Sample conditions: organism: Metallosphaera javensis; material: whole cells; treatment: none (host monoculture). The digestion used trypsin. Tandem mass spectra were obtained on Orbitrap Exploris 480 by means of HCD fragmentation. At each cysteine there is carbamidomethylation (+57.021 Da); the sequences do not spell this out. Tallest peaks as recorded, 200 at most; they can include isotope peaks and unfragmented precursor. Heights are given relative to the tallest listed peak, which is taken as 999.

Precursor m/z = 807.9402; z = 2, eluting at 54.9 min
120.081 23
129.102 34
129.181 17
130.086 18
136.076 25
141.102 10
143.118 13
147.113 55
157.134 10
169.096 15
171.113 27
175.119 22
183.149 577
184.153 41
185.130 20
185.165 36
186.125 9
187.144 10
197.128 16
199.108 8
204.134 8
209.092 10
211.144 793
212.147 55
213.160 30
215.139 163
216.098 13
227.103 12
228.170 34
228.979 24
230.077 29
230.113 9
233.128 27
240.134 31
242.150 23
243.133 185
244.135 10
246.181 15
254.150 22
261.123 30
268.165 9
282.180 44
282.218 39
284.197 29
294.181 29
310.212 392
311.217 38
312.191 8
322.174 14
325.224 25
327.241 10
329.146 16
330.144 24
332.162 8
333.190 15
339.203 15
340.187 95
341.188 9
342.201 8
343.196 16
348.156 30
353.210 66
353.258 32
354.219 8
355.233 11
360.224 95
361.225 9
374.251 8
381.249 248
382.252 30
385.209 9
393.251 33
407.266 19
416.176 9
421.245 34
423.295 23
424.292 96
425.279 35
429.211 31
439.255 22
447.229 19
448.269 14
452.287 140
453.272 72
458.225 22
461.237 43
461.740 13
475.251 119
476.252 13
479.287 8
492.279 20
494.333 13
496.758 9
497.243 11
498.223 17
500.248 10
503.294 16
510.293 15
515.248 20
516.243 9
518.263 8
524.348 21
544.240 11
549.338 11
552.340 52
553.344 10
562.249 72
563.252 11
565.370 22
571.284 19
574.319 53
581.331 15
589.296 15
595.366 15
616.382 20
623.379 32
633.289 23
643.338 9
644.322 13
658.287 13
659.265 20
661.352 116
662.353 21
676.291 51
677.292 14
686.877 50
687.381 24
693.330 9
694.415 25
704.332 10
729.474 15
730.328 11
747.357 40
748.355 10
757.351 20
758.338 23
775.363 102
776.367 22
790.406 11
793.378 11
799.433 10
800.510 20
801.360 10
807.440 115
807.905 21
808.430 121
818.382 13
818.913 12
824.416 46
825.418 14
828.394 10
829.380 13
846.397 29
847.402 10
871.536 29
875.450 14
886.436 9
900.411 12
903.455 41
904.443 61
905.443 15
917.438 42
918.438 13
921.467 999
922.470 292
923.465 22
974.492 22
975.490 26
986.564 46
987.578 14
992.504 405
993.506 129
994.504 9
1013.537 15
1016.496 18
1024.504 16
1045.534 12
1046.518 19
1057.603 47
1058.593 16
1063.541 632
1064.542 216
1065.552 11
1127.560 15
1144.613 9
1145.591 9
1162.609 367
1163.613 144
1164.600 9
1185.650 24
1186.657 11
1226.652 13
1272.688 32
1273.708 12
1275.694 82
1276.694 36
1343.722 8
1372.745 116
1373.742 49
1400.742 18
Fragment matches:
- y1, 147.113
- y2, 246.181
- y3, 360.224
- y4, 475.251
- y5, 574.319
- y6, 661.352
- y7, 824.416
- y8, 921.467
- y8 2+, 461.237
- y9, 992.504
- y9 2+, 496.758
- y10, 1063.541
- y11, 1162.609
- y12, 1275.694
- y13, 1372.745
- y13 2+, 686.877
- b2, 243.133
- b3, 340.187
- b4, 453.272
- b5, 552.340
- b6, 623.379
- b7, 694.415
- y1-H2O, 129.102
- y1-NH3, 130.086
- y2-H2O, 228.170
- y3-NH3, 343.196
- y4-NH3, 458.225
- y6-H2O, 643.338
- y6-NH3, 644.322
- y8-H2O, 903.455
- y8-NH3, 904.443
- y9-H2O, 974.492
- y10-H2O, 1045.534
- y10-NH3, 1046.518
- y11-NH3, 1145.591
- b3-H2O, 322.174
- a2, 215.139
- a3, 312.191
- a5, 524.348
- precursor-NH3 2+, 799.433
- internal AP-CO, 141.102
- internal VA-CO, 143.118
- internal AP, 169.096
- internal VA, 171.113
- internal PL-CO, 183.149
- internal LV-CO, 185.165
- internal EP-CO, 199.108
- internal EP-H2O, 209.092
- internal PL, 211.144
- internal LV, 213.160
- internal EP, 227.103
- internal DN, 230.077
- internal PY-CO, 233.128
- internal AAP, 240.134
- internal VAA, 242.150
- internal PY, 261.123
- internal LVA, 284.197
- internal PLV, 310.212
- internal VDN, 329.146
- internal PYS-H2O, 330.144
- internal APY, 332.162
- internal VAAP, 339.203
- internal PYS, 348.156
- internal LVAA, 355.233
- internal PLVA, 381.249
- internal SVDN, 416.176
- internal EPLV, 439.255
- internal PLVAA, 452.287
- internal PLVAAP, 549.338
- internal PYSVD, 562.249
- internal PYSVDN, 676.291
- immonium Y, 136.076
- internal PL-CO iso1, 184.153
- internal PL iso1, 212.147
- b2 iso1, 244.135
- internal PLV iso1, 311.217
- b3 iso1, 341.188
- y3 iso1, 361.225
- internal PLVA iso1, 382.252
- y8 2+ iso1, 461.740
- y4 iso1, 476.252
- b5 iso1, 553.344
- internal PYSVD iso1, 563.252
- y6 iso1, 662.353
- internal PYSVDN iso1, 677.292
- y13 2+ iso1, 687.381
- y7 iso1, 825.418
- y8-NH3 iso1, 905.443
- y8 iso1, 922.470
- y8 iso2, 923.465
- y9-H2O iso1, 975.490
- y9 iso1, 993.506
- y9 iso2, 994.504
- y10 iso1, 1064.542
- y10 iso2, 1065.552
- y11 iso1, 1163.613
- y12 iso1, 1276.694
- y13 iso1, 1373.742
Putative peptide: LEPLVAAPYSVDNVK
ID confidence: almost certain, 99%
Other possibilities: none
Elemental formula: C74H119N17O23
Calculated monoisotopic mass: 1613.8665 Da
Precursor mass error: -0.4 ppm
Bonds covered: 13 of 14
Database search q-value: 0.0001
Observed mass: 1613.866 Da
Stretches of unproven order: L1-E2